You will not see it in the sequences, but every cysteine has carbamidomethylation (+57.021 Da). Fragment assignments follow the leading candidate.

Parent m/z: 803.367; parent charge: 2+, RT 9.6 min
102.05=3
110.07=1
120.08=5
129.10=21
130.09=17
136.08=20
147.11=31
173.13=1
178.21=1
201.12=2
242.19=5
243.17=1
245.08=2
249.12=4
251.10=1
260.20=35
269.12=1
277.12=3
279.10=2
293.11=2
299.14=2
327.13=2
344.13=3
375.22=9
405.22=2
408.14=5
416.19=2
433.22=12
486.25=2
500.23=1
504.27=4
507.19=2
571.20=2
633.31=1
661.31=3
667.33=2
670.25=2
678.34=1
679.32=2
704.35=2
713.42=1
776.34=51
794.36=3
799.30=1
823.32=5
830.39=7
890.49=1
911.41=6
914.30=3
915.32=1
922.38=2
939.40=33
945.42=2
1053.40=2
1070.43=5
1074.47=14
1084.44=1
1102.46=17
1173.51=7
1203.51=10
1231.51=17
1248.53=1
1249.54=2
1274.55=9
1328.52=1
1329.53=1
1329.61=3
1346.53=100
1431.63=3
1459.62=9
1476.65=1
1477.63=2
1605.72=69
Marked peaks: 147.11 -> y1 | 260.20 -> y2 | 375.22 -> y3 | 504.27 -> y4 | 667.33 -> y5 | 830.39 -> y6 | 945.42 -> y7 | 1173.51 -> y9 | 1329.61 -> y10 | 277.12 -> b2 | 433.22 -> b3 | 661.31 -> b5 | 776.34 -> b6 | 939.40 -> b7 | 1102.46 -> b8 | 1231.51 -> b9 | 1346.53 -> b10 | 1459.62 -> b11 | 129.10 -> y1-18 | 130.09 -> y1-17 | 242.19 -> y2-18 | 243.17 -> y2-17 | 486.25 -> y4-18 | 416.19 -> b3-17 | 922.38 -> b7-17 | 1328.52 -> b10-18 | 249.12 -> a2 | 405.22 -> a3 | 633.31 -> a5 | 911.41 -> a7 | 1074.47 -> a8 | 1203.51 -> a9 | 1431.63 -> a11 | 794.36 -> precursor-18(2+) | 1605.72 -> precursor | 245.08 -> internal-ED | 279.10 -> internal-DY | 293.11 -> internal-YE | 344.13 -> internal-PMD | 408.14 -> internal-YED | 500.23 -> internal-RPMD | 507.19 -> internal-PMDY | 571.20 -> internal-DYYE | 670.25 -> internal-PMDYY | 799.30 -> internal-PMDYYE | 102.05 -> imm E | 120.08 -> imm F | 136.08 -> imm Y | 1329.53 -> b10-18 13C
Peptide call: FERPMDYYEDLK
Conf.: near certain, 99%
Mods: none
Theoretical neutral mass: 1604.7181 Da
Explained intensity: 92%
Backbone bonds with an ion: 9 of 11
Neutral mass: 1604.719 Da

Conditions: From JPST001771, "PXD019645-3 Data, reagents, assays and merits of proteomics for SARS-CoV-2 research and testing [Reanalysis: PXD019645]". Cleaved with trypsin. Which instrument? Orbitrap Fusion Lumos.